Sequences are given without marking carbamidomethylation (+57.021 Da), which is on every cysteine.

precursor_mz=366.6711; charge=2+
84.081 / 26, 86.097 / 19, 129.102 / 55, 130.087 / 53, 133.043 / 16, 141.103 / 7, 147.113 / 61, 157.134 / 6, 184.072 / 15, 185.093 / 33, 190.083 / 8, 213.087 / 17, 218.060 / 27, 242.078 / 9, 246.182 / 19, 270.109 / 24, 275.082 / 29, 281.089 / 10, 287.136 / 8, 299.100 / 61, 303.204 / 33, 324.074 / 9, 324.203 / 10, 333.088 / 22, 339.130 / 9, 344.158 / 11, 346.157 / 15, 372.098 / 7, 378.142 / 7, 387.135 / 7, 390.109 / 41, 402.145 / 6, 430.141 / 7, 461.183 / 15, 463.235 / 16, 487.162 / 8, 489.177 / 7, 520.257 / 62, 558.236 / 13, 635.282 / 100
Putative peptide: PDGCGVK (99%)
Modified residues: only the fixed ones | Precursor error: +0.6 ppm | Bond coverage: 6 of 6 | Measured neutral mass: 731.328 Da | Residues the ladder does not order: none
Interpreted peaks: {"immonium K-NH3": 84.08, "y1-H2O": 129.10, "y1-NH3": 130.09, "immonium C(cam)": 133.04, "y1": 147.11, "a2": 185.09, "b2": 213.09, "internal-GC": 218.06, "y2": 246.18, "b3": 270.11, "internal-GCG": 275.08, "y3": 303.20, "internal-DGC": 333.09, "internal-DGCG": 390.11, "a4": 402.15, "b4": 430.14, "y4": 463.24, "b5": 487.16, "y5": 520.26, "y6": 635.28}

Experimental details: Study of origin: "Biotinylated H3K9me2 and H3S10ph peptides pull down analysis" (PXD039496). Species: Mus musculus. Sample conditions: strain: EGFP-SSC cell line; material: spermatogonial stem cell lysate; time: 48 h differentiation co-culture; extract: biotin-streptavidin peptide pull-down, on-bead digest. The peptides come from proteins digested with trypsin. For these measurements the instrument was Orbitrap Fusion Lumos. These are deconvoluted peaks, so an ion of higher charge, the precursor included, can appear at its 1+ m/z.